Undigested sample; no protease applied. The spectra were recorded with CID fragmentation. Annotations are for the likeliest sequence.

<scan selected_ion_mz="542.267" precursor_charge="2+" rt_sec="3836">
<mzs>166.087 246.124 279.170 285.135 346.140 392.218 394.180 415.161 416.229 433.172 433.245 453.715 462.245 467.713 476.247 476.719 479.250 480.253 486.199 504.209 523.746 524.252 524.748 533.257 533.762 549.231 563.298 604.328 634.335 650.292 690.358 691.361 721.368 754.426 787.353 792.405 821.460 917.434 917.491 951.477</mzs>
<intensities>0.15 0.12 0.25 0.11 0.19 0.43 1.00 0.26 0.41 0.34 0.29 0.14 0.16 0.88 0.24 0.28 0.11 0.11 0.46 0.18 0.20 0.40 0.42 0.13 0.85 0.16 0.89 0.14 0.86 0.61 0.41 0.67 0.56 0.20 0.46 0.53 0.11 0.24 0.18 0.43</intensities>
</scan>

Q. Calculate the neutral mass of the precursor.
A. By the relation M = (m/z − 1.00728) × 2, M is 1082.519 Da.

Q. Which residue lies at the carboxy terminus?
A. Leucine or isoleucine [L/I].

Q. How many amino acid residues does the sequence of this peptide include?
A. Number of residues: 9.

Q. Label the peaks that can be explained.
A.
| m/z | ion |
|---|---|
| 279.170 | y2 +FL |
| 416.229 | y3 +H |
| 563.298 | y4 +F |
| 634.335 | y5 +A |
| 721.368 | y6 +S |
| 792.405 | y7 +A |
| 476.719 | b8^2 |
| 346.140 | b3-NH3 |
| 433.172 | b4-NH3 |
| 504.209 | b5-NH3 |
| 650.292 | b6-H2O |
| 787.353 | b7-H2O |
| 394.180 | b7-H2O^2 |
| 467.713 | b8-H2O^2 |
| 533.257 | p-H2O^2 |
| 285.135 | int FH |

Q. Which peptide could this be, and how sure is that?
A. QYASAFHFL
How sure: 0.99

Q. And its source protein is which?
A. BBSome complex member BBS4 (BBS4, Q96RK4), residues 319 to 327.